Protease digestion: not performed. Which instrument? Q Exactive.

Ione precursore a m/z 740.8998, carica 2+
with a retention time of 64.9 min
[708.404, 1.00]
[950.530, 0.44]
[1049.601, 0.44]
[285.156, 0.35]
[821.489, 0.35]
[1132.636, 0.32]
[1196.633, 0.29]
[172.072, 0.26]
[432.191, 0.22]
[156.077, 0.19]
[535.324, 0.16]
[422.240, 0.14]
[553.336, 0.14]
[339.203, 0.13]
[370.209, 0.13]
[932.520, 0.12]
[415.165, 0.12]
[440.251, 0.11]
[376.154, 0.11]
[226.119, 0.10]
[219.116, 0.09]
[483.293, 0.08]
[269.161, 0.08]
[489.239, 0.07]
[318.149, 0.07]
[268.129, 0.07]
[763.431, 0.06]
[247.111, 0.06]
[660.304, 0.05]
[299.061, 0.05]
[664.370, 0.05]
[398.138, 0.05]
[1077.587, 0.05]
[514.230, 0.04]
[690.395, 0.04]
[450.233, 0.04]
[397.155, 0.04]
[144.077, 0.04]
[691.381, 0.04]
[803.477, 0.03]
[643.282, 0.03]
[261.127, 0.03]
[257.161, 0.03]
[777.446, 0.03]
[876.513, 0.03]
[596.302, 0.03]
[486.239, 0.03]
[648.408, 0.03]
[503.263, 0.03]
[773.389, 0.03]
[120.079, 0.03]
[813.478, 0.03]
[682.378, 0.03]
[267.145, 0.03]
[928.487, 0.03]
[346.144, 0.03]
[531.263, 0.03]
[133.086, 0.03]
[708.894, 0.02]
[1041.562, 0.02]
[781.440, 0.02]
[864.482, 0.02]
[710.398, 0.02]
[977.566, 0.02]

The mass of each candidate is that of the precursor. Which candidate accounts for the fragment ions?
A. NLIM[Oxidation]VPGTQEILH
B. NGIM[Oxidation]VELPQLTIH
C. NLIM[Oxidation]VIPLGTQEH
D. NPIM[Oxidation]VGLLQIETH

B: NGIM[Oxidation]VELPQLTIH.

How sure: very high, 99%
Interpreted peaks:
144.08: a2
156.08: y1
172.07: b2
219.12: internal M[Oxidation]V-CO
226.12: internal PQ
247.11: internal M[Oxidation]V
257.16: a3
261.13: internal IM[Oxidation]
267.15: b3-H2O
268.13: b3-NH3
269.16: y2
285.16: b3
318.15: internal GIM[Oxidation]
339.20: internal LPQ
370.21: y3
376.15: internal M[Oxidation]VE
415.17: b4-NH3
432.19: b4
440.25: internal PQLT
483.29: y4
489.24: internal IM[Oxidation]VE
503.26: a5
514.23: b5-NH3
531.26: b5
553.34: internal PQLTI
596.30: b6-CH4SO
643.28: b6-NH3
660.30: b6
690.40: y6-H2O
691.38: y6-NH3
708.40: y6
708.89: precursor-CH4SO 2+
773.39: b7
803.48: y7-H2O
821.49: y7
932.52: y8-H2O
950.53: y8
1049.60: y9
1132.64: y10-CH4SO
1196.63: y10